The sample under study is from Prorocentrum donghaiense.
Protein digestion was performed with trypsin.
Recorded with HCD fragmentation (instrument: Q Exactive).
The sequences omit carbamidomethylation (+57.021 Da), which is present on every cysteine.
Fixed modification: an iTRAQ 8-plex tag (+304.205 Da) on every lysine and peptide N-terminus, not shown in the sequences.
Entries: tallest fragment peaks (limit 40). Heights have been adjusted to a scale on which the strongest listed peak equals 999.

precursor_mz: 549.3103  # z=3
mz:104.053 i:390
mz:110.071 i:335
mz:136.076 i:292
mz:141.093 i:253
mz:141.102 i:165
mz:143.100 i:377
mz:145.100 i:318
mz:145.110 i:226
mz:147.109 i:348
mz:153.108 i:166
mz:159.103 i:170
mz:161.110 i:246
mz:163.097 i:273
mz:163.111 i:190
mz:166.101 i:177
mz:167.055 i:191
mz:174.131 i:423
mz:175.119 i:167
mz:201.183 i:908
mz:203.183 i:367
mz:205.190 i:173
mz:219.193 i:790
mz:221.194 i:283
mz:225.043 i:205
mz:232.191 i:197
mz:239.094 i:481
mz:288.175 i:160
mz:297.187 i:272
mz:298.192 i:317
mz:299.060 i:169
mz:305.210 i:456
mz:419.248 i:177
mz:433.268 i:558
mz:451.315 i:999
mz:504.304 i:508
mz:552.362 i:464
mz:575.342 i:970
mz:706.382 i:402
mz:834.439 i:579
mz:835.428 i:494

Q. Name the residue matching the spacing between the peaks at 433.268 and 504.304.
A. The observed gap, 71.036, agrees with the residue mass of alanine (A), 71.037.

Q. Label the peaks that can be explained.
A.
| m/z | ion |
|---|---|
| 104.053 | imm(M) |
| 305.210 | cleaved tag |
| 433.268 | b(1) |
| 451.315 | y(1) |
| 504.304 | b(2) |
| 552.362 | y(2) |
| 575.342 | b(3) |
| 706.382 | b(4) |
| 834.439 | b(6) |

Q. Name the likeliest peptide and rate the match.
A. QAAMAGLM[+15.9949]TK
Conf.: near certain

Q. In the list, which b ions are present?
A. b1, b2, b3, b4 and b6.

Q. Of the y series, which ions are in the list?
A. y1 and y2.

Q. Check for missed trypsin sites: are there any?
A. Missed sites: 0.